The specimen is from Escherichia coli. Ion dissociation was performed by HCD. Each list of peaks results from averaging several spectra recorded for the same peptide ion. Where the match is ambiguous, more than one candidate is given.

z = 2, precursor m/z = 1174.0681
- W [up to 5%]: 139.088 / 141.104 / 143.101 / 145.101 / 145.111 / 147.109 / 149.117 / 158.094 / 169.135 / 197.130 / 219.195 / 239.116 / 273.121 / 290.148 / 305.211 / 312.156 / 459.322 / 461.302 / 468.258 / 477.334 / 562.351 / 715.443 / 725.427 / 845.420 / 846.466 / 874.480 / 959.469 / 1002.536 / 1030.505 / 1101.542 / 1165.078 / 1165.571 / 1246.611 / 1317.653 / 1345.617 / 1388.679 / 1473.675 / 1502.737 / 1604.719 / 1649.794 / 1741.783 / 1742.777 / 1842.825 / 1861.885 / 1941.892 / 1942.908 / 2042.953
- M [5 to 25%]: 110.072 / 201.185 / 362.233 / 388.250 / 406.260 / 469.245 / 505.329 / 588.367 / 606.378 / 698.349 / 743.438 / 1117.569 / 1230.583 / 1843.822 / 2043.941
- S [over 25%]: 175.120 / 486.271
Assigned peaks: 175.120 -> y(1) +R, 290.148 -> y(2) +D, 486.271 -> y(4) +PV, 698.349 -> y(6) +PD, 845.420 -> y(7) +F, 959.469 -> y(8) +N, 1030.505 -> y(9) +A, 1101.542 -> y(10) +A, 1230.583 -> y(11) +E, 1345.617 -> y(12) +D, 1473.675 -> y(13) +Q, 1604.719 -> y(14) +M, 1741.783 -> y(15) +H, 1842.825 -> y(16) +T, 1941.892 -> y(17) +V, 406.260 -> b(1) +[iTRAQ8plex]-T, 505.329 -> b(2) +V, 606.378 -> b(3) +T, 743.438 -> b(4) +H, 874.480 -> b(5) +M, 1002.536 -> b(6) +Q, 1117.569 -> b(7) +D, 1246.611 -> b(8) +E, 1317.653 -> b(9) +A, 1388.679 -> b(10) +A, 1502.737 -> b(11) +N, 1649.794 -> b(12) +F, 1861.885 -> b(14) +PD, 158.094 -> y(1)-NH3, 273.121 -> y(2)-NH3, 468.258 -> y(4)-H2O, 469.245 -> y(4)-NH3, 588.367 -> b(3)-H2O, 725.427 -> b(4)-H2O, 477.334 -> a(2), 715.443 -> a(4), 1165.078 -> parent-H2O++, 1165.571 -> parent-NH3++, 169.135 -> PV-CO internal, 197.130 -> PV internal, 239.116 -> TH internal, 312.156 -> DPV internal, 110.072 -> imm H, 305.211 -> intact tag, 1742.777 -> y(15) M+1, 1843.822 -> y(16) M+1, 1942.908 -> y(17) M+1
ID: [iTRAQ8plex]-TVTHMQDEAANFPDPVDR
Reliability: high
PTMs: an iTRAQ 8-plex tag on the N-terminus
Monoisotopic mass: 2346.1217 Da
Share of listed intensity explained: 84%
Bond coverage: 15 of 17
Protein's organism: Escherichia coli
Order not shown by the fragments: P13-D14, P15-V16